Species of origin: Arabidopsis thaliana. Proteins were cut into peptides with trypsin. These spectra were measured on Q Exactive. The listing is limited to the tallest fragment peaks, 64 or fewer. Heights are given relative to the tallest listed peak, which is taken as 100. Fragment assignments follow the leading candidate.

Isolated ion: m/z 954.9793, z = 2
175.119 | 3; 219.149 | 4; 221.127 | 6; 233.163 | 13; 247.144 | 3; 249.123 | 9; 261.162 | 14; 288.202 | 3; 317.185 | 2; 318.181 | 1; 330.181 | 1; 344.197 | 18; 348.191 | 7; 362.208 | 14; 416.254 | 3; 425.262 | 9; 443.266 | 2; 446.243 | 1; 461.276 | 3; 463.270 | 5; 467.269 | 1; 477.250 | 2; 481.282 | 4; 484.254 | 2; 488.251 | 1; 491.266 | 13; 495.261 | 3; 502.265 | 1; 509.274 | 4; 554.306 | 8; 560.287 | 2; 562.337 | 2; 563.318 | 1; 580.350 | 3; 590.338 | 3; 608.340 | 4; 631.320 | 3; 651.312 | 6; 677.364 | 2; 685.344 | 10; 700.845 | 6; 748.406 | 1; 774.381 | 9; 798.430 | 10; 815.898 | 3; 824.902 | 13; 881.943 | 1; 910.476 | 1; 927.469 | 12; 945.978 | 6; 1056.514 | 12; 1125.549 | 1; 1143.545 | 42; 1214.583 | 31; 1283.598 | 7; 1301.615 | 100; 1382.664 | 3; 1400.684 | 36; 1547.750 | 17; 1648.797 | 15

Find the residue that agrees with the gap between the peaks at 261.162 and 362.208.
The interval measures 101.046 and matches threonine (T), residue mass 101.048.

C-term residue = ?
R (arginine).

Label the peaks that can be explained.
175.119 y1
288.202 y2
425.262 y3
554.306 y4
685.344 y5
798.430 y6
927.469 y7
1056.514 y8
1143.545 y9
1214.583 y10
1301.615 y11
651.312 y11++
1400.684 y12
700.845 y12++
1547.750 y13
774.381 y13++
1648.797 y14
824.902 y14++
261.162 b2
362.208 b3
509.274 b4
608.340 b5
1283.598 y11-H2O
1382.664 y12-H2O
815.898 y14-H2O++
344.197 b3-H2O
491.266 b4-H2O
590.338 b5-H2O
677.364 b6-H2O
748.406 b7-H2O
233.163 a2
481.282 a4
580.350 a5
945.978 parent-H2O++
219.149 int(FV-CO)
221.127 int(TF-CO)
247.144 int(FV)
249.123 int(TF)
330.181 int(TFV-H2O)
348.191 int(TFV)
461.276 int(LTFV)

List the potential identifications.
FLTFVSASEELMEHLR (confidence 0.99)

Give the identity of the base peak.
It is y11 at m/z 1301.615: the last 11 residues (SASEELMEHLR), charge 1+.